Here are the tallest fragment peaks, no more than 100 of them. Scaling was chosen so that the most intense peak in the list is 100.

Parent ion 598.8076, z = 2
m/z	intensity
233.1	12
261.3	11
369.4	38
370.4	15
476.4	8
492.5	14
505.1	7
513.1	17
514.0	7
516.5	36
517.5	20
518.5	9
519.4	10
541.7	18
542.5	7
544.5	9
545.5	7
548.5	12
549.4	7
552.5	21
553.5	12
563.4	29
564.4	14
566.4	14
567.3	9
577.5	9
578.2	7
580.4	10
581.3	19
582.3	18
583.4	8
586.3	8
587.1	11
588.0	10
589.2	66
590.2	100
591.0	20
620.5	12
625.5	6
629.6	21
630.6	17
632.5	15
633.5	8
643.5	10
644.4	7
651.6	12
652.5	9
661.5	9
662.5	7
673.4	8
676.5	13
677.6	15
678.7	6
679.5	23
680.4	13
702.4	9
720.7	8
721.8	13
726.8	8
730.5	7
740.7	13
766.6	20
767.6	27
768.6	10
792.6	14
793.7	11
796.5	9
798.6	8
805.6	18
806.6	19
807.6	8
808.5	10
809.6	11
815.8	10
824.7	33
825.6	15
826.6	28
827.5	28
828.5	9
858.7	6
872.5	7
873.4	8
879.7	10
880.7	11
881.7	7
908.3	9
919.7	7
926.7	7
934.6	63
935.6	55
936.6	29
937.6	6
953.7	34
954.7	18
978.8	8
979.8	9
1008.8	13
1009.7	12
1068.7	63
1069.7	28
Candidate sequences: {"KDEGFQGLFR": "98%"}
Modifications: none | Monoisotopic mass: 1195.5986 Da | Precursor error: +1.7 ppm | Intensity explained: 23% | Backbone bonds with an ion: 6 of 9 | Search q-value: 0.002 | Observed mass: 1195.601 Da | Stretches of unproven order: G7-R10
Peaks accounted for:
492.5 → y4
577.5 → b5
590.2 → precursor-H2O(2+)
620.5 → y5
767.6 → y6
768.6 → y6 isotope
824.7 → y7
825.6 → y7 isotope
858.7 → b8-NH3
953.7 → y8
954.7 → y8 isotope
1068.7 → y9
1069.7 → y9 isotope

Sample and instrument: Biological source: Selaginella moellendorffii. Sample details: run type: fraction series; material: green tissue; extract: native protein extract, size exclusion chromatography; fraction: SEC fraction 20. Digestion enzyme: trypsin. Acquisition was done on Orbitrap Fusion Lumos. The fragment scans are low resolution (about ±0.5 m/z).